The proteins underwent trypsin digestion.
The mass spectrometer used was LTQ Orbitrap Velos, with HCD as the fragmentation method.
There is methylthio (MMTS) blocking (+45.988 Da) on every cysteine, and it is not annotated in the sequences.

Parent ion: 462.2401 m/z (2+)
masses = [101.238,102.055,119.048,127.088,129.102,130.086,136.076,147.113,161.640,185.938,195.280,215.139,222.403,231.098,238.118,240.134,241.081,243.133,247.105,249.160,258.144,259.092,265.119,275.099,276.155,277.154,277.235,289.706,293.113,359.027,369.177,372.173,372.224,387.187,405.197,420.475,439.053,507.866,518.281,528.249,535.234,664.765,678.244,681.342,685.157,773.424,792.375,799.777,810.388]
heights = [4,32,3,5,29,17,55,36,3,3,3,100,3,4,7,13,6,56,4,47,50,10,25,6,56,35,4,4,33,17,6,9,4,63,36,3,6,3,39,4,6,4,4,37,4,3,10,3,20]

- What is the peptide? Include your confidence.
  LEYLEEK
Assignment confidence: 0.99
Other possibilities: none in contention

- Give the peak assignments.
  * 215.139 = a2
* 387.187 = y3-H2O
* 276.155 = y2
* 243.133 = b2
* 136.076 = Imm-Y
* 258.144 = y2-H2O
* 249.160 = internal YL-CO
* 518.281 = y4
* 681.342 = y5
* 147.113 = y1
* 405.197 = y3
* 277.154 = internal YL
* 293.113 = internal EY
* 102.055 = Imm-E
* 129.102 = y1-H2O
* 265.119 = internal EY-CO
* 810.388 = y6
* 130.086 = y1-NH3
* 259.092 = internal EE
* 792.375 = y6-H2O
* 372.173 = internal LEE
* 241.081 = internal EE-H2O
* 231.098 = internal EE-CO

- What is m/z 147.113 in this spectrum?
  The ion y1 gives the peak at m/z 147.113; it corresponds to the last residue (K), charge 1+.

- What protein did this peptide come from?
  Glutathione S-transferase class-mu 26 kDa isozyme (P08515, Schistosoma japonicum), residues 21 to 27.

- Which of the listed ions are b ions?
  b2.